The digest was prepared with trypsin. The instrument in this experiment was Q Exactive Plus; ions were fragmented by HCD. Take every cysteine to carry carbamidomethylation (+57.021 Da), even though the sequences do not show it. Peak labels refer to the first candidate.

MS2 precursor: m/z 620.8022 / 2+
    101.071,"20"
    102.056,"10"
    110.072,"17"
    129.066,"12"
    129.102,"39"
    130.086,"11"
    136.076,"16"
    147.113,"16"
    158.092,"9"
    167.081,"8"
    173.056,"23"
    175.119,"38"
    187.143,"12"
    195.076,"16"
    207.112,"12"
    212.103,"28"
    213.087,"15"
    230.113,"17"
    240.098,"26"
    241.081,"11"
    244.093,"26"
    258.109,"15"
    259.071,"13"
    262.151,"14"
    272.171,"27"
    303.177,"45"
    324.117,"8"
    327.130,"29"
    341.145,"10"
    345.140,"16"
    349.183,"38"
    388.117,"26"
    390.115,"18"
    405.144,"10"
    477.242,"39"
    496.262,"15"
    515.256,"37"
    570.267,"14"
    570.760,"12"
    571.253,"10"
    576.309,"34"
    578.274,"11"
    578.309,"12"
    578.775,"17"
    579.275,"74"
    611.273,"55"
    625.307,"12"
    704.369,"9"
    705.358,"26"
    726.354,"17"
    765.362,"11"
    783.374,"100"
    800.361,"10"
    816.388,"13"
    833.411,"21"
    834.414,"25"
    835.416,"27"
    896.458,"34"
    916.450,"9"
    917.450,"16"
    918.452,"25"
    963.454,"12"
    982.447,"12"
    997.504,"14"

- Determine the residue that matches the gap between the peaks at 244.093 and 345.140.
  The interval measures 101.047 and matches threonine (T), residue mass 101.048.

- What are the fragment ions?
  y7 783.374, y1 175.119, y8 896.458, b4-H2O 327.130, internal-GAT-H2O 212.103, y2 272.171, b3 244.093, b2 173.056, internal-GAT 230.113, y6 726.354, immonium H 110.072, b4 345.140, y4 496.262, y9 997.504, y5 625.307, y7-H2O 765.362, immonium E 102.056, y1-NH3 158.092

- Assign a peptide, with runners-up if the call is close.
  DGATLGTESHPR - 0.99
Apparently also in the isolation window: QEM(+15.99)QEVQSSR (2+, m/z 619.28): b2 258.109, y2 262.151, y3 349.183, b3 405.144, y4 477.242, y5 576.309, y7 833.411